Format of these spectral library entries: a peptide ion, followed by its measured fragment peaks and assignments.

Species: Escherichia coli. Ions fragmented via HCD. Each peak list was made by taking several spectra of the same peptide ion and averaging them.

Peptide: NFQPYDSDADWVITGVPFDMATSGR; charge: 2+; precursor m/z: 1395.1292
229.155/930
234.124/829 a_2
262.119/590 b_2
262.151/909
319.173/414 y_3
376.150/547 int. PYD
390.178/1381 b_3
420.220/535 y_4
491.258/509 y_5
551.258/374
578.209/849 int. PYDSD
583.323/378
622.299/2101 y_6
638.351/421
649.245/379 int. PYDSDA
664.341/360
737.326/380 y_7
764.273/1807
779.368/385
827.432/501
852.487/749
878.435/377
926.496/603
950.351/677 b_8-NH3
981.446/10000 y_9
1049.417/807
1080.516/636 y_10
1137.538/2510 y_11
1158.629/1766
1162.505/403
1238.585/3889 y_12
1343.688/357
1351.669/3953 y_13
1450.738/1758 y_14
1636.816/1281 y_15
1751.844/628 y_16
1822.889/540 y_17
2024.934/530 y_19
2139.971/375 y_20
2400.084/954 y_22
P(correct): 99%

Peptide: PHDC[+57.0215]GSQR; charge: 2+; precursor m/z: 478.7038
110.071/5505 H immonium
112.087/602 R-NH3 immonium
127.087/1128
129.102/1805
130.086/861
147.113/2360
158.092/1309 y_1-NH3
162.103/811
166.061/2087
175.090/2466
175.119/4873 y_1
181.109/482
203.085/1842
207.124/1514 a_2
215.114/614 y_4-H2O(2+)
219.117/549
235.119/2836 b_2
240.134/750
253.094/1719 int. HD
258.145/2516
259.142/1311
273.120/429 int. GSQ
276.156/1661
286.151/478 y_2-NH3
294.149/403
350.146/459 b_3
365.194/721
387.223/2501
397.220/503
407.197/719
414.245/10000
430.177/2983 y_7(2+)
435.170/447
447.232/813 y_4
460.228/412
461.224/517
607.262/4137 y_5
705.266/413 y_6-NH3
722.289/6008 y_6
859.348/1226 y_7
P(correct): 99%